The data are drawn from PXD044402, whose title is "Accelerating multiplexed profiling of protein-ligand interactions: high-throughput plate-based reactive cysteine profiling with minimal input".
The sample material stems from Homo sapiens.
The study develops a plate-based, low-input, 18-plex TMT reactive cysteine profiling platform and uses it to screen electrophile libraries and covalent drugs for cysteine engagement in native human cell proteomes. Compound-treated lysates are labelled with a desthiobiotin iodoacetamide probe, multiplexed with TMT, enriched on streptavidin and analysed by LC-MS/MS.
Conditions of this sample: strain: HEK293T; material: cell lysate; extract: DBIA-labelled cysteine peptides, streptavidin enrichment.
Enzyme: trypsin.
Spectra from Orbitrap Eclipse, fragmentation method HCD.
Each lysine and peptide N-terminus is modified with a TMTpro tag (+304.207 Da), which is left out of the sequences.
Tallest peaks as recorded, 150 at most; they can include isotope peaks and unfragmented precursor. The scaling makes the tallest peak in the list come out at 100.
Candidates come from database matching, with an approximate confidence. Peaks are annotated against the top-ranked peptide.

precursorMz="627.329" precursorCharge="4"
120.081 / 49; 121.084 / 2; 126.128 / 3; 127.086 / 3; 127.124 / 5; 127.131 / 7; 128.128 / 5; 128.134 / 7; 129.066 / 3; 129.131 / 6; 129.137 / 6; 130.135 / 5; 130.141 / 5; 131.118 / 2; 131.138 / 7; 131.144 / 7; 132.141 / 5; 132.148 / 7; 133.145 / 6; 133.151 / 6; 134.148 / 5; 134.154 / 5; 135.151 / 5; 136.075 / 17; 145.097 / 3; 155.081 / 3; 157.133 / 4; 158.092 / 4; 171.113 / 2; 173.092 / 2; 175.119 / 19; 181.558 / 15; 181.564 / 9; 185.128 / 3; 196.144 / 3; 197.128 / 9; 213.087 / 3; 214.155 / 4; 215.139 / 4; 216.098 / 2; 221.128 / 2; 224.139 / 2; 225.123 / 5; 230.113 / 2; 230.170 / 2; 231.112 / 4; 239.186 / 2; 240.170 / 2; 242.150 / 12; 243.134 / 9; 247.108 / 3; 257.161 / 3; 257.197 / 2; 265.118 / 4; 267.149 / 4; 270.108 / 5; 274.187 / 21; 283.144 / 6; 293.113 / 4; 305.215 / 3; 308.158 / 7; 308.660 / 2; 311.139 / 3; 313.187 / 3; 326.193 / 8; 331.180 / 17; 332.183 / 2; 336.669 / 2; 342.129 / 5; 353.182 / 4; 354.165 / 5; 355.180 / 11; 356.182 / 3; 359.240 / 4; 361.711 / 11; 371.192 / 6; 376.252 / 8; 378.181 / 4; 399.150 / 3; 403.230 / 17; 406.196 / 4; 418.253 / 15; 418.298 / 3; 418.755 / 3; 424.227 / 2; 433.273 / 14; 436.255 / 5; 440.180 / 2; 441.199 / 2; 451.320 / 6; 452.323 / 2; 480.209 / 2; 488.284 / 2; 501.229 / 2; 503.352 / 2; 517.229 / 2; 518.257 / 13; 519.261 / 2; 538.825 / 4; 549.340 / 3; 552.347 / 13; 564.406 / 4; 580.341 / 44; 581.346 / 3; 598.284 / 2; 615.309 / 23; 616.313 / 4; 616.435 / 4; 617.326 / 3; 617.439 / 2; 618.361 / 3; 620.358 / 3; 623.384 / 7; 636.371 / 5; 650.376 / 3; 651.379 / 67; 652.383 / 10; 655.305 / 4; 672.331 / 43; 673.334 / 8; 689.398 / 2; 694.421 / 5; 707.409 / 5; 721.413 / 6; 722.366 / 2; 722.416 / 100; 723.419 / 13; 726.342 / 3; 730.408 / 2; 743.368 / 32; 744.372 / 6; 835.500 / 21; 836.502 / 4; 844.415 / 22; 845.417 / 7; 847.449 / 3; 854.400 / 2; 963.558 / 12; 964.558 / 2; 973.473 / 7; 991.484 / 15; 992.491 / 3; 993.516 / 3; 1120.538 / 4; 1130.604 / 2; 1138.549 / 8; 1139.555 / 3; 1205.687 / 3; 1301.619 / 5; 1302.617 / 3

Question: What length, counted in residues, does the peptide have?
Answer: Number of residues: 20.

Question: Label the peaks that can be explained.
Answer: y1 at 175.119, y2 at 274.187, y3 at 403.230, y4 at 518.257, y5 at 615.309, y5^2 at 308.158, y6 at 672.331, y6^2 at 336.669, y7 at 743.368, y8 at 844.415, y9 at 991.484, y10 at 1138.549, y11 at 1301.619, y18^4 at 519.261, b1 at 376.252, b2 at 433.273, b3 at 580.341, b4 at 651.379, b5 at 722.416, b6 at 835.500, b7 at 963.558, b9 at 1205.687, y1-NH3 at 158.092, y2-NH3 at 257.161, y4-NH3 at 501.229, y5-NH3 at 598.284, y6-NH3 at 655.305, y7-NH3 at 726.342, y9-H2O at 973.473, y10-H2O at 1120.538, a3 at 552.347, a4 at 623.384, a5 at 694.421, internal-GP-CO at 127.086, internal-AG at 129.066, internal-TA-CO at 145.097, internal-GP at 155.081, internal-AL-CO at 157.133, internal-TA at 173.092, internal-AL at 185.128, internal-PD at 213.087, internal-LQ-CO at 214.155, internal-LE-CO at 215.139, internal-LE-H2O at 225.123, internal-TAG at 230.113, internal-LQ at 242.150, internal-LE at 243.134, internal-EY-CO at 265.118, internal-GPD at 270.108, internal-YF-CO at 283.144, internal-EY at 293.113, internal-YF at 311.139, internal-ALQ at 313.187, internal-PDE at 342.129, internal-QLE-H2O at 353.182, internal-QLE at 371.192, internal-GPDE at 399.150, internal-LEY at 406.196, internal-EYF at 440.180, internal-PDEV at 441.199, F immonium at 120.081, Y immonium at 136.075, cleaved tag at 305.215, tag reporter at 126.128, tag reporter at 127.124, tag reporter at 127.131, tag reporter at 128.128, tag reporter at 128.134, tag reporter at 129.131, tag reporter at 129.137, tag reporter at 130.135, tag reporter at 130.141, tag reporter at 131.138, tag reporter at 131.144, tag reporter at 132.141, tag reporter at 132.148, tag reporter at 133.145, tag reporter at 133.151, tag reporter at 134.148, tag reporter at 134.154, tag reporter at 135.151, F immonium isotope at 121.084, y5^2 isotope at 308.660, b3 isotope at 581.346, y5 isotope at 616.313, y5 2nd isotope at 617.326, b4 isotope at 652.383, y6 isotope at 673.334, b5 isotope at 723.419, y7 isotope at 744.372, b6 isotope at 836.502, y8 isotope at 845.417, b7 isotope at 964.558, y9 isotope at 992.491, y10 isotope at 1139.555, y11 isotope at 1302.617

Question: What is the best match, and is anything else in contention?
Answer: AGFAALQLEYFFTAGPDEVR
How sure: 99%